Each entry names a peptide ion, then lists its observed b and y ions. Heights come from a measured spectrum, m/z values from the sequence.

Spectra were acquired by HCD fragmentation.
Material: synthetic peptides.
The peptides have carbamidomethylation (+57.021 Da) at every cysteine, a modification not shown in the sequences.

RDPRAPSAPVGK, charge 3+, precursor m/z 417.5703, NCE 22
147.113 1 y_1
204.134 3 y_2
272.135 49 b_2
426.228 1 b_8^2
490.288 100 y_10^2
524.288 4 b_10^2
552.799 4 b_11^2

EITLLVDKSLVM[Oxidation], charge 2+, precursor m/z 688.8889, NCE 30
166.053 72 y_1
243.134 39 b_2
265.122 34 y_2
344.182 44 b_3
378.206 4 y_3
457.266 33 b_4
465.238 7 y_4
556.832 3 b_10^2
570.350 15 b_5
593.333 11 y_5
624.368 4 y_11^2
669.418 5 b_6
708.360 63 y_6
807.428 100 y_7
920.512 68 y_8
999.572 7 b_9
1033.596 15 y_9
1112.656 6 b_10
1134.644 28 y_10
1211.725 7 b_11

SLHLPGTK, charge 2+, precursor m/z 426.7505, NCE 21
147.113 4 y_1
201.123 7 b_2
326.692 100 y_6^2
338.182 17 b_3
383.235 6 y_7^2
402.235 21 y_4
451.266 9 b_4
515.319 18 y_5
652.378 21 y_6
706.388 2 b_7

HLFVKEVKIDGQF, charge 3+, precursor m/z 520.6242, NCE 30
166.086 100 y_1
251.150 52 b_2
294.145 1 y_2
377.716 13 b_6^2
398.219 18 b_3
427.250 7 b_7^2
468.245 2 y_8^2
491.298 5 b_8^2
497.287 29 b_4
532.293 1 y_9^2
547.840 8 b_9^2
605.353 14 b_10^2
625.382 5 b_5
633.864 11 b_11^2
655.361 3 y_11^2
697.893 28 b_12^2
707.372 7 y_6
754.425 2 b_6
806.441 4 y_7
853.493 5 b_7
935.483 4 y_8

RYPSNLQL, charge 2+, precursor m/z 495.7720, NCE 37
132.102 9 y_1
260.160 3 y_2
320.172 17 b_2
366.195 2 b_6^2
504.257 11 b_4
618.299 100 b_5
731.383 17 b_6
859.442 6 b_7

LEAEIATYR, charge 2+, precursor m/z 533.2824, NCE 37
175.119 23 y_1
243.134 88 b_2
314.171 28 b_3
338.182 9 y_2
439.230 17 y_3
443.214 6 b_4
510.267 57 y_4
623.351 53 y_5
752.394 27 y_6
823.431 100 y_7
952.473 22 y_8

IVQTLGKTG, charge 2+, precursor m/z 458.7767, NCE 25
177.087 10 y_2
213.160 64 b_2
238.147 4 y_5^2
305.182 6 y_3
341.218 22 b_3
352.701 30 y_7^2
362.203 40 y_4
402.235 9 y_8^2
421.261 3 b_8^2
442.266 9 b_4
475.287 23 y_5
555.350 4 b_5
576.335 62 y_6
704.394 100 y_7
740.466 3 b_7
803.462 23 y_8

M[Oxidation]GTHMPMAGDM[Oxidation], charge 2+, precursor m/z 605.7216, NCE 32
166.053 100 y_1
205.064 1 b_2
281.080 20 y_2
338.102 10 y_3
401.656 2 b_7^2
409.139 6 y_4
437.174 2 b_8^2
443.171 11 b_4
574.211 26 b_5
637.232 5 y_6
671.264 4 b_6
802.304 12 b_7
873.342 9 b_8
1045.390 10 b_10

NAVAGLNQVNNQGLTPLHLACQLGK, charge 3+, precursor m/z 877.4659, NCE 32
147.113 4 y_1
186.087 69 b_2
204.134 12 y_2
285.156 100 b_3
317.218 11 y_3
356.193 20 b_4
413.214 12 b_5
445.277 3 y_4
463.747 3 y_8^2
526.298 4 b_6
568.816 12 y_10^2
605.308 14 y_5
619.340 8 y_11^2
676.345 23 y_6
704.392 8 y_13^2
768.400 4 b_8
789.429 14 y_7
825.443 4 y_15^2
882.465 17 y_16^2
926.488 16 y_8
931.999 8 y_17^2
1053.050 10 y_19^2
1109.592 3 y_20^2
1136.625 42 y_10
1138.102 9 y_21^2
1173.621 9 y_22^2
1237.672 17 y_11
1407.778 15 y_13

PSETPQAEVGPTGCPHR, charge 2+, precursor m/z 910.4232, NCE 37
175.119 32 y_1
185.092 32 b_2
314.135 28 b_3
409.231 22 y_3
415.182 25 b_4
512.235 3 b_5
569.261 6 y_4
626.283 11 y_5
703.336 8 y_13^2
711.331 3 b_7
727.330 3 y_6
824.383 34 y_7
840.373 5 b_8
881.405 100 y_8
980.473 62 y_9
1109.516 41 y_10
1180.553 48 y_11
1308.611 12 y_12
1405.664 95 y_13
1506.712 4 y_14